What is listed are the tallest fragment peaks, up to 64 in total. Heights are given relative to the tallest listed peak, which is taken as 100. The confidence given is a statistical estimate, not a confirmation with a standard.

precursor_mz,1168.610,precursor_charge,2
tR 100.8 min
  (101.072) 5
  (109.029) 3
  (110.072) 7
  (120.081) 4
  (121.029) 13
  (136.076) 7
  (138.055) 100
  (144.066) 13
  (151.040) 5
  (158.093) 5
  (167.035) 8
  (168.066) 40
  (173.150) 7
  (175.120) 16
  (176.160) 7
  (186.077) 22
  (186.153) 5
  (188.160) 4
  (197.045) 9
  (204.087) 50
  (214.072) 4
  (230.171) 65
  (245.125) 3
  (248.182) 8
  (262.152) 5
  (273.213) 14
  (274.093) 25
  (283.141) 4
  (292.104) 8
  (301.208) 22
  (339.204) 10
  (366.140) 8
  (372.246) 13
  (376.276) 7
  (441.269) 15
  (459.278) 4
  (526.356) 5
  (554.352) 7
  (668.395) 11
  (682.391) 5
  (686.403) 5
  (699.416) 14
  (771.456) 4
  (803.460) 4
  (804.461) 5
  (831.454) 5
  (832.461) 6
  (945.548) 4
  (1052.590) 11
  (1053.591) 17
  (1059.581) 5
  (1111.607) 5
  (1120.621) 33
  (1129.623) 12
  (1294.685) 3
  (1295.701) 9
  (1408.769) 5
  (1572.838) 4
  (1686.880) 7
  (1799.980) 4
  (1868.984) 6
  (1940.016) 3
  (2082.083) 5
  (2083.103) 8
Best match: [TMT6plex]-AAS[Phospho]LNYLNQPNAAPLQVSR
Reliability: 0.75
Lower-ranked matches: [TMT6plex]-AASLNY[Phospho]LNQPNAAPLQVSR, probability 0.25
The doubt is over which residue is modified.
Protein match: Kinesin light chain 4 (Klc4, Q9DBS5)
Measured neutral mass: 2335.205 Da
Interpreted peaks, taking the likeliest candidate:
175.120 → y1
262.152 → y2
699.416 → y6
1052.590 → y10
1294.685 → y12
301.208 → b1
372.246 → b2
158.093 → y1-NH3
245.125 → y2-NH3
682.391 → y6-NH3
441.269 → b3-H3PO4
554.352 → b4-H3PO4
668.395 → b5-H3PO4
831.454 → b6-H3PO4
273.213 → a1
283.141 → internal-PNA
339.204 → internal-PLQ
101.072 → imm(Q)
136.076 → imm(Y)
230.171 → whole tag

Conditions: The specimen is from Mus musculus. Sample details: method: TMT labelled, phosphopeptide enrichment, LC-MS/MS. The protein sample was treated with trypsin for digestion. Fragmentation technique: HCD.